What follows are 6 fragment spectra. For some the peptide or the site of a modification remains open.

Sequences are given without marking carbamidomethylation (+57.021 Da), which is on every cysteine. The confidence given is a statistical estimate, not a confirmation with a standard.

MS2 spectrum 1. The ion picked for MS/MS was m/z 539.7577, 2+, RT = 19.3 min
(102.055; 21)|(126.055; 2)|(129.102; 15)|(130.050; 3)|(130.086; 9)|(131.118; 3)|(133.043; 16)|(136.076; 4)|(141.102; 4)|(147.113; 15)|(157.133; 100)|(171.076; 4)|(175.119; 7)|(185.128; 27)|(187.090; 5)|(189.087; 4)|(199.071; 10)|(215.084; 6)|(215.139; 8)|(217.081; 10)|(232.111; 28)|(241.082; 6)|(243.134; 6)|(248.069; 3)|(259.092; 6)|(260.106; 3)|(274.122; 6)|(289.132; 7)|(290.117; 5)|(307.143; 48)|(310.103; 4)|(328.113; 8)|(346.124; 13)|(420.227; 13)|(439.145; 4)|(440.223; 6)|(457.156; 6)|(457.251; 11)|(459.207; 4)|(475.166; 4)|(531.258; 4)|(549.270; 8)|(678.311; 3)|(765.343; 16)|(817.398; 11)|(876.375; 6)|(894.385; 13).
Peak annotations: no ion series assigned
Ranked matches: no peptide assigned

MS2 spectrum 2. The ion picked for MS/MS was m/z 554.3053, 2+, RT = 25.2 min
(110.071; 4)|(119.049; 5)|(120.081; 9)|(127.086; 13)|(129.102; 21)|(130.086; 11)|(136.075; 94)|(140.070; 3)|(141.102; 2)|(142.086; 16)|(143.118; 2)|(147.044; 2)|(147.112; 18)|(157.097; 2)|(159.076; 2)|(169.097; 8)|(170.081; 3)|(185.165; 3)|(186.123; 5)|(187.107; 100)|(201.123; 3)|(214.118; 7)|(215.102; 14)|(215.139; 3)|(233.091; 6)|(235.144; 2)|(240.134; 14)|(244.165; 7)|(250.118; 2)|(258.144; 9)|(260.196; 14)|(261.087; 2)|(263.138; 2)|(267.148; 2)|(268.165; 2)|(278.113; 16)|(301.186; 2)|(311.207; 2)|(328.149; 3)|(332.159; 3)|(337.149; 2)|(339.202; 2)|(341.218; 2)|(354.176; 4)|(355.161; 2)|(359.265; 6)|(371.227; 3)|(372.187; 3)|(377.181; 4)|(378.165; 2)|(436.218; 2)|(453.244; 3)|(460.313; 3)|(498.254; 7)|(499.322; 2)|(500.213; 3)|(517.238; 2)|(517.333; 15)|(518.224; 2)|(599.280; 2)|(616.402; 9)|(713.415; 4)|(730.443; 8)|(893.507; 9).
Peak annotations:
| m/z | ion |
|---|---|
| 147.112 | y1 +K |
| 260.196 | y2 +I |
| 730.443 | y6 |
| 893.507 | y7 +Y |
| 215.102 | b2 +VD |
| 378.165 | b3 +Y |
| 129.102 | y1-H2O |
| 130.086 | y1-NH3 |
| 713.415 | y6-NH3 |
| 187.107 | a2 |
| 136.075 | imm. Y |
Ranked matches:
#1 VDYDQVKIK (40%)

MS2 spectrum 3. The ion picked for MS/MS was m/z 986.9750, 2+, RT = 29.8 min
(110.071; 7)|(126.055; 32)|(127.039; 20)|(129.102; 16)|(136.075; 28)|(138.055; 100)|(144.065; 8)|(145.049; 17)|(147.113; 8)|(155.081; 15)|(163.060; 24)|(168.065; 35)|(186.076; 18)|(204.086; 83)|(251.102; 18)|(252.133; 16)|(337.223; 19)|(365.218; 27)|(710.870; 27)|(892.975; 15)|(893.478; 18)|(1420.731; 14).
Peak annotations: no ion series assigned
Ranked matches: no confident match

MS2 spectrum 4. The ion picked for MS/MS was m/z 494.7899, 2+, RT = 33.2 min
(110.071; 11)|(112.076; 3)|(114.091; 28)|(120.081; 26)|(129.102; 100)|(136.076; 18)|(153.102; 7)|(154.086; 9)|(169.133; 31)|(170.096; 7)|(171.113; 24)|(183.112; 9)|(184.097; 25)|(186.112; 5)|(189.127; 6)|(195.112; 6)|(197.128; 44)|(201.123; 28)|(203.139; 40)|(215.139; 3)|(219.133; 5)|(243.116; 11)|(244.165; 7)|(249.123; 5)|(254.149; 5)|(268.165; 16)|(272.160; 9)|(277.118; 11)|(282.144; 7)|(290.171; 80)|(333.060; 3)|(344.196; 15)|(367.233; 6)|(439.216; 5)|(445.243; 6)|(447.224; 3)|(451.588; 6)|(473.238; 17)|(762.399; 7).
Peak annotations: no ion series assigned
Ranked matches: unassigned

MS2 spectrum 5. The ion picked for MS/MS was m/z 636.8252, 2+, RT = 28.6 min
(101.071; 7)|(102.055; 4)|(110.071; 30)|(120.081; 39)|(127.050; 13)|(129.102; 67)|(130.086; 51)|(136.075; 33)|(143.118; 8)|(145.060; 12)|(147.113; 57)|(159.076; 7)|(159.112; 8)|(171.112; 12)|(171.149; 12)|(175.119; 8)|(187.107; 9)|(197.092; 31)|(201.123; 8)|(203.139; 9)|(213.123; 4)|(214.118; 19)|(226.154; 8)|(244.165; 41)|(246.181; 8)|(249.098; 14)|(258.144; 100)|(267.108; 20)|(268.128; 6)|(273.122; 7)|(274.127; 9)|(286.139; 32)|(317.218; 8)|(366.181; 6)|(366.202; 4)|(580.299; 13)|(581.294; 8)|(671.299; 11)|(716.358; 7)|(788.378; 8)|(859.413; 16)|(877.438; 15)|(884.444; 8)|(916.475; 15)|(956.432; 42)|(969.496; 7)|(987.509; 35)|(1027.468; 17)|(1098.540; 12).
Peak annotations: no ion series assigned
Ranked matches: unassigned

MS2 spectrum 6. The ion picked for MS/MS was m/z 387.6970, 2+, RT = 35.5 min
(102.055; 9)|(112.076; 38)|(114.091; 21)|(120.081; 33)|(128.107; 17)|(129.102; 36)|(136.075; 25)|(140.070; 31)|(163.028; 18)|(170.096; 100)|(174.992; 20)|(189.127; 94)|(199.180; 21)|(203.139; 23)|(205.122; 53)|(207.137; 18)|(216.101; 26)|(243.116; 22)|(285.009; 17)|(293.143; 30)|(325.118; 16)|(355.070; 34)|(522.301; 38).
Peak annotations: no ion series assigned
Ranked matches: none found

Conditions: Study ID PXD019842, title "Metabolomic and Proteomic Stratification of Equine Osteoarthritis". Organism(s): Equus caballus. The protease used was trypsin. MS/MS acquired on Q Exactive.